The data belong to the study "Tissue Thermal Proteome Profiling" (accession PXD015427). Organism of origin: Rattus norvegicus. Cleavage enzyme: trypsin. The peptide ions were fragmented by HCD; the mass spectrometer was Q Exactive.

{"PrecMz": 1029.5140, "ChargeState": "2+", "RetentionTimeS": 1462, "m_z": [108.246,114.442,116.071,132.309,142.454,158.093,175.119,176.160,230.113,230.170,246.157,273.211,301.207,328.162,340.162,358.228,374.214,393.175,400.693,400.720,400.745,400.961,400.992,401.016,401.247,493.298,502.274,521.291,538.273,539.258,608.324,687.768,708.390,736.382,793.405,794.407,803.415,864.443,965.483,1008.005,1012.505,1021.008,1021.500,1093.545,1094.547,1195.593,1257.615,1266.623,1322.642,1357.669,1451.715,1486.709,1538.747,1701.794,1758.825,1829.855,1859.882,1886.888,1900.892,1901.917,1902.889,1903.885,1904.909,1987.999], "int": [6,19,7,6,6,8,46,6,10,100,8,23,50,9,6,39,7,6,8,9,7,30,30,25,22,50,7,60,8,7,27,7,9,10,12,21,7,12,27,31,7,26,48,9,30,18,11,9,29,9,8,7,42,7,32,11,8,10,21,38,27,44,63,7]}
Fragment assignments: 175.119 [y1 +R], 246.157 [y2 +A], 374.214 [y3 +Q], 502.274 [y4 +Q], 1322.642 [y12], 301.207 [b1 +(+229.16)-A], 358.228 [b2 +G], 521.291 [b3 +Y], 608.324 [b4 +S], 736.382 [b5 +Q], 793.405 [b6 +G], 864.443 [b7 +A], 965.483 [b8 +T], 1093.545 [b9 +Q], 1357.669 [b11 +YT], 158.093 [y1-NH3], 1538.747 [b13-H2O], 273.211 [a1], 493.298 [a3], 708.390 [a5], 1021.008 [precursor-NH3 2+], 230.113 [int GAT], 328.162 [int QAQ], 393.175 [int TQY], 230.170 [intact tag]
Match: (+229.16)-AGYSQGATQYTQAQQAR
Confidence: high, 99%
Theoretical neutral mass: 2057.0129 Da
Error: +0.3 ppm
Matched intensity: 49%
Bond coverage: 14 of 16
Protein: Zinc finger RNA-binding protein (Zfr, Q562A2)
Residues: 192-208
Protein's organism: Rattus norvegicus
Observed mass: 2057.013 Da